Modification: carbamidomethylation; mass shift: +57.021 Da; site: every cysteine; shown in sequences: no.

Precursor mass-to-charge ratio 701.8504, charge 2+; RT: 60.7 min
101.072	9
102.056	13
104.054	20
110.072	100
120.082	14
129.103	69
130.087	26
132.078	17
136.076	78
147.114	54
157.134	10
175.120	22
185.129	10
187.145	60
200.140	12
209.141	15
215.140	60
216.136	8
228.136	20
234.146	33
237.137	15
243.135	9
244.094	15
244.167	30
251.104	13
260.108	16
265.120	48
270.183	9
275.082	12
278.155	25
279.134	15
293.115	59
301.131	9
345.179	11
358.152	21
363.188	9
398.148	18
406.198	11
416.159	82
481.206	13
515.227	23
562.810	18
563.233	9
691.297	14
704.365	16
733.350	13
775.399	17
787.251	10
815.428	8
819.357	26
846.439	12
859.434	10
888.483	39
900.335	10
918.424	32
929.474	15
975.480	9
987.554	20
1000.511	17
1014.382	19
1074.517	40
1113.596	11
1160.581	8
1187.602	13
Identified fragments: y1 +K = 147.11, y2 +S = 234.15, y3 +E = 363.19, y6 +NNL = 704.37, y7 +A = 775.40, y8 +L = 888.48, y9 +V = 987.55, y10^2 +H = 562.81, b3 +DYH = 416.16, b4 +V = 515.23, y1-H2O = 129.10, y1-NH3 = 130.09, y2-H2O = 216.14, y3-H2O = 345.18, b3-H2O = 398.15, a2 = 251.10, immonium E = 102.06, immonium H = 110.07, immonium Y = 136.08
What it could be:
- DYHVLANNLESK (90%)
Molecular formula: C61H95N17O21
Calculated monoisotopic mass: 1401.6888 Da
Precursor error: -1.8 ppm
Backbone bonds with an ion: 8 of 11
From protein: Small ribosomal subunit protein uS13 (RPS18, A0A1D8PQQ5)
Residues: 97-108
Protein's organism: Candida albicans
Observed mass: 1401.686 Da
Order not fixed by the main ion series: D1-Y2, N7-L9
Probable co-eluting peptide: TLIGVVQQNCNR (2+), giving y1 = 175.12, b2 = 215.14, y5 = 691.30, y6 = 819.36, y7 = 918.42, y9 = 1074.52, y10 = 1187.60

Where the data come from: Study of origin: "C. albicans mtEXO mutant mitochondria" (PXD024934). Material from Candida albicans was analysed. Experimental condition: material: isolated mitochondria; extract: FASP trypsin digest. Proteins were proteolysed with trypsin. Precursors were fragmented using HCD; instrument: LTQ Orbitrap Elite.